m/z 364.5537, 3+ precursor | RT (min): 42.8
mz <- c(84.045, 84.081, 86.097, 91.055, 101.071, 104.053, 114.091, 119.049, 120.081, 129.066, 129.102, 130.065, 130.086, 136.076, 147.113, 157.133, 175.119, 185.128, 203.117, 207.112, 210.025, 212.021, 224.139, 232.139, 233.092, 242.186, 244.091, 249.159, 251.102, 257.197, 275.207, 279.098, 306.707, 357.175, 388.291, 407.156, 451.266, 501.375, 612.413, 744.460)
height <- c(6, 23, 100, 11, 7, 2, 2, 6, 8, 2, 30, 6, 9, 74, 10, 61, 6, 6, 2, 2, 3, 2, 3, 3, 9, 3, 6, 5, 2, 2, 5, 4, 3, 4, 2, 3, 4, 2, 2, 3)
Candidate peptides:
- AIYDQLIKK [firm, 99%]
Mods: none | Molecular formula: C51H86N12O14 | Precursor error: +0.6 ppm | Intensity explained: 83% | Bond coverage: 6 of 8 | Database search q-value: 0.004 | Protein: Bacterial regulatory s, gntR family protein (BG04_1775, A0A0B6AY76) | Neutral mass: 1090.639 Da | Order taken from the database: A1-I2, D4-Q5
Labelled peaks: 147.113 y1 +K | 275.207 y2 +K | 388.291 y3 +I | 501.375 y4 +L | 744.460 y6 +DQ | 185.128 b2 +AI | 129.102 y1-H2O | 130.086 y1-NH3 | 257.197 y2-H2O | 612.413 y5-NH3 | 306.707 y5-NH3++ | 157.133 a2 | 242.186 int. IK | 244.091 int. DQ | 251.102 int. YD-CO | 279.098 int. YD | 357.175 int. DQL | 407.156 int. YDQ | 84.045 Imm-Q-NH3 | 84.081 Imm-K-NH3 | 86.097 Imm-L/I | 101.071 Imm-Q | 136.076 Imm-Y

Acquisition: The origin of the sample is Priestia megaterium NBRC 15308 = ATCC 14581. The sample: strain: NBRC 15308 (ATCC 14581). Cleaved with trypsin. Recorded on Q Exactive.